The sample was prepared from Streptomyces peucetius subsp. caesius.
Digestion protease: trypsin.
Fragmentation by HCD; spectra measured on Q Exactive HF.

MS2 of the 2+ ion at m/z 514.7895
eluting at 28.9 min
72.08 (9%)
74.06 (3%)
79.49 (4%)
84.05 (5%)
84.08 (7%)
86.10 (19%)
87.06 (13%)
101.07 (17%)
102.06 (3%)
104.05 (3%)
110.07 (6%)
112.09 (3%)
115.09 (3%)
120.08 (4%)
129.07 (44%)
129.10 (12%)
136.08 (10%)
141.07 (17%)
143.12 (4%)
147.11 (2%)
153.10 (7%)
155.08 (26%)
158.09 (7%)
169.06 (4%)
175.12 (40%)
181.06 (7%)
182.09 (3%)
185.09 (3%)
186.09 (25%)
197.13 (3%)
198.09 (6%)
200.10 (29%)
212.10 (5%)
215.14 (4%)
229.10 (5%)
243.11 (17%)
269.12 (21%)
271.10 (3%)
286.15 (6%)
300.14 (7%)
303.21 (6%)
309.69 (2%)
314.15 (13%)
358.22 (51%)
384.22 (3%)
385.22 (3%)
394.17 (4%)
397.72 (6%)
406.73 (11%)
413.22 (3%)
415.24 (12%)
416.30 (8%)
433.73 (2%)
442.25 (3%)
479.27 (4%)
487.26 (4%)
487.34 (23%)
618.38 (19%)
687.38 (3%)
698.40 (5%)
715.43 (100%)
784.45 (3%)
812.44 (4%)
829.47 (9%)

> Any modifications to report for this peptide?
No.

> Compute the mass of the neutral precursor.
1027.564 Da, obtained as 2 × (m/z − 1.00728).

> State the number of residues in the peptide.
Residue count: 10.

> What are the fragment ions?
- 175.12: y1+
- 303.21: y2+
- 416.30: y3+
- 487.34: y4+
- 618.38: y5+
- 309.69: y5++
- 715.43: y6+
- 358.22: y6++
- 829.47: y7+
- 415.24: y7++
- 479.27: y9++
- 129.07: b2+
- 200.10: b3+
- 314.15: b4+
- 158.09: y1-NH3+
- 698.40: y6-NH3+
- 812.44: y7-NH3+
- 406.73: y7-NH3++
- 442.25: y8-NH3++
- 182.09: b3-H2O+
- 394.17: b5-NH3+
- 101.07: a2+
- 286.15: a4+
- 186.09: int(AN)
- 212.10: int(NP)
- 229.10: int(PM)
- 243.11: int(GAN)
- 300.14: int(PMA)
- 413.22: int(PMAL)
- 84.08: immonium K-NH3
- 86.10: immonium L/I
- 87.06: immonium N
- 104.05: immonium M
- 112.09: immonium R-NH3

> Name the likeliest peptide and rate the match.
1. AGANPMALKR (prob. 0.99)

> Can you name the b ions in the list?
b2, b3 and b4.